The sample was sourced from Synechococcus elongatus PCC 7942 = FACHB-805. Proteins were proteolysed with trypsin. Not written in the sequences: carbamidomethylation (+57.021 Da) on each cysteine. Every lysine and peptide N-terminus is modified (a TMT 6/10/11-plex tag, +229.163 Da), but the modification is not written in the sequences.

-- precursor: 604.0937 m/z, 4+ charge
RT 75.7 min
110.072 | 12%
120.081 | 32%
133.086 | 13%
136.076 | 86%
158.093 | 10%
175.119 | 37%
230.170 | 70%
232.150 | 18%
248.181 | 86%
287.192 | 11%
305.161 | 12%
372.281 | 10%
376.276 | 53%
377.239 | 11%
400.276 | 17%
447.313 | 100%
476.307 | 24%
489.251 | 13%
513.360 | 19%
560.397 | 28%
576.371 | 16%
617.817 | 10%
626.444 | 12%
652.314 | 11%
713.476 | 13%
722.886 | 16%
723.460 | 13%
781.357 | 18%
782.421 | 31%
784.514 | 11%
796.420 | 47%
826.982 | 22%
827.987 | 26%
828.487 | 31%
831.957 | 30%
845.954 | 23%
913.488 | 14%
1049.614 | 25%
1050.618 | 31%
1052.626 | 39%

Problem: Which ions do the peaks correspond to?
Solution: y1 at 376.276, y2 at 447.313, y3 at 560.397, y4 at 723.460, b3 at 489.251, b4 at 652.314, b5 at 781.357, b9++ at 617.817, b11++ at 722.886, b12++ at 796.420, b13++ at 845.954, imm(F) at 120.081, imm(Y) at 136.076, tag ion at 230.170

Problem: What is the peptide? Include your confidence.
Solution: DGSYEPLSRPLFVYIAK
Confidence: high, 99%
Not ruled out: n/a
Likely interfering peptide: GLLLSATFR (2+), giving y1 at 175.119, b2 at 400.276, b3 at 513.360, b4 at 626.444, b5 at 713.476, b6 at 784.514